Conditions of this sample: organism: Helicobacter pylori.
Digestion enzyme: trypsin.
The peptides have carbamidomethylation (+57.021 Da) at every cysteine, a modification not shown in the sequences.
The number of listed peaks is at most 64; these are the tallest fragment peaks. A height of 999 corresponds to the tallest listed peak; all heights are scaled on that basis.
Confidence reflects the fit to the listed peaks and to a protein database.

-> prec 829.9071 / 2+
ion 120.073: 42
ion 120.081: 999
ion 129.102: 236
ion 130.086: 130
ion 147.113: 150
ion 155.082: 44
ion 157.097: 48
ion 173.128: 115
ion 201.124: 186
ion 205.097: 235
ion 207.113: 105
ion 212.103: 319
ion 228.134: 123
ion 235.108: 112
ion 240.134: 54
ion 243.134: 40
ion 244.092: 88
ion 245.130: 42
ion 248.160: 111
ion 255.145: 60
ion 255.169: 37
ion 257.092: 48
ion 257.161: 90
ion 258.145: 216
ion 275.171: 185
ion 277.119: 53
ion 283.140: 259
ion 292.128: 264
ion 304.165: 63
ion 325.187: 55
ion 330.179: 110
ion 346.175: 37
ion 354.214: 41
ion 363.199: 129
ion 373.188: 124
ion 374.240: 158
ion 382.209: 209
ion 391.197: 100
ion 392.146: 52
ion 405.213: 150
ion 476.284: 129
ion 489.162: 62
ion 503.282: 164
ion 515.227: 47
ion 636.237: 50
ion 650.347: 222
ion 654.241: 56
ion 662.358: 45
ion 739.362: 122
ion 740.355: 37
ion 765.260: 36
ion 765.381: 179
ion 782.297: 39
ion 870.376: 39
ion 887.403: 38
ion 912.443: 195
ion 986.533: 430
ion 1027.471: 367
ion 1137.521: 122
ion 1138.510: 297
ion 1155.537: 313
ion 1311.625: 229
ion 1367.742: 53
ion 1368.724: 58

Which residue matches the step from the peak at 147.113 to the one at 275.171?
It works out to 128.058, which fits glutamine (Q) (residue mass 128.059).

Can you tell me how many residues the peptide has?
The peptide has 14 residues.

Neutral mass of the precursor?
The value is 1657.800 Da, the product of (m/z − 1.00728) and 2.

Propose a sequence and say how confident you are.
LSFGVQDFDFEVQK
Certainty: 99%

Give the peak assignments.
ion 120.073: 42 [n/a]
ion 120.081: 999 [F immonium]
ion 129.102: 236 [y1-H2O]
ion 130.086: 130 [y1-NH3]
ion 147.113: 150 [y1]
ion 155.082: 44 [n/a]
ion 157.097: 48 [internal-GV]
ion 173.128: 115 [a2]
ion 201.124: 186 [b2]
ion 205.097: 235 [internal-FG]
ion 207.113: 105 [internal-SF-CO]
ion 212.103: 319 [n/a]
ion 228.134: 123 [internal-VQ]
ion 235.108: 112 [internal-SF]
ion 240.134: 54 [n/a]
ion 243.134: 40 [n/a]
ion 244.092: 88 [internal-QD]
ion 245.130: 42 [n/a]
ion 248.160: 111 [n/a]
ion 255.145: 60 [n/a]
ion 255.169: 37 [n/a]
ion 257.092: 48 [n/a]
ion 257.161: 90 [y2-H2O]
ion 258.145: 216 [y2-NH3]
ion 275.171: 185 [y2]
ion 277.119: 53 [internal-FE]
ion 283.140: 259 [n/a]
ion 292.128: 264 [internal-SFG]
ion 304.165: 63 [internal-FGV]
ion 325.187: 55 [n/a]
ion 330.179: 110 [b3-H2O]
ion 346.175: 37 [n/a]
ion 354.214: 41 [n/a]
ion 363.199: 129 [n/a]
ion 373.188: 124 [n/a]
ion 374.240: 158 [y3]
ion 382.209: 209 [n/a]
ion 391.197: 100 [internal-SFGV]
ion 392.146: 52 [internal-DFE]
ion 405.213: 150 [b4]
ion 476.284: 129 [n/a]
ion 489.162: 62 [n/a]
ion 503.282: 164 [y4]
ion 515.227: 47 [n/a]
ion 636.237: 50 [n/a]
ion 650.347: 222 [y5]
ion 654.241: 56 [n/a]
ion 662.358: 45 [n/a]
ion 739.362: 122 [n/a]
ion 740.355: 37 [n/a]
ion 765.260: 36 [n/a]
ion 765.381: 179 [y6]
ion 782.297: 39 [n/a]
ion 870.376: 39 [n/a]
ion 887.403: 38 [n/a]
ion 912.443: 195 [y7]
ion 986.533: 430 [n/a]
ion 1027.471: 367 [y8]
ion 1137.521: 122 [y9-H2O]
ion 1138.510: 297 [b10-H2O]
ion 1155.537: 313 [y9]
ion 1311.625: 229 [y11]
ion 1367.742: 53 [n/a]
ion 1368.724: 58 [n/a]